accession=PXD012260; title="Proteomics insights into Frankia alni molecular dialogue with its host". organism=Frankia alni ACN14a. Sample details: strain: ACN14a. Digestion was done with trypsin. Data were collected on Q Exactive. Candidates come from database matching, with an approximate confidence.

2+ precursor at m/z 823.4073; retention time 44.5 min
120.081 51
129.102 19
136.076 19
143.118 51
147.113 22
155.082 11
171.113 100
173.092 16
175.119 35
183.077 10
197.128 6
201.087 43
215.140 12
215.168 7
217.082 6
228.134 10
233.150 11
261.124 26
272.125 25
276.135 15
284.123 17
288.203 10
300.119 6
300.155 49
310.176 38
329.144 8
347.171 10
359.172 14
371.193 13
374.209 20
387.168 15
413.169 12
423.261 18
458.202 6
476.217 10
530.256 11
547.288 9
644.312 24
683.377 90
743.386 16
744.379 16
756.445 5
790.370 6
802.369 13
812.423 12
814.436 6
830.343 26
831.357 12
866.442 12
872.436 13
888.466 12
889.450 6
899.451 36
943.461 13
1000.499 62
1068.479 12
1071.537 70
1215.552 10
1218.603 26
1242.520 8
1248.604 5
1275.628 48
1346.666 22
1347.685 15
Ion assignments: 120.081 is Imm-F, 129.102 is y(1)-H2O, 136.076 is Imm-Y, 143.118 is a(2), 147.113 is y(1), 155.082 is internal-AT-H2O, 171.113 is b(2), 173.092 is internal-AT, 183.077 is internal-AE-H2O, 201.087 is internal-AE, 217.082 is internal-SE, 261.124 is internal-PY, 272.125 is internal-AEA, 276.135 is internal-AGF, 300.155 is b(3), 310.176 is y(2), 329.144 is internal-AEAG, 347.171 is internal-AGFA, 371.193 is b(4), 374.209 is internal-PYI, 423.261 is y(3), 683.377 is y(5), 812.423 is y(6), 899.451 is y(7), 1000.499 is y(8), 1071.537 is y(9), 1218.603 is y(10), 1275.628 is y(11), 1346.666 is y(12)
First choice: VAEAGFATSEPYIYK
Match confidence: 99%
Molecular formula: C77H112N16O24
Theoretical neutral mass: 1644.8035 Da
Error: -2.1 ppm
Matched intensity: 69%
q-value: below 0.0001
Observed mass: 1644.800 Da
Residues the ladder does not order: V1-A2, P11-Y12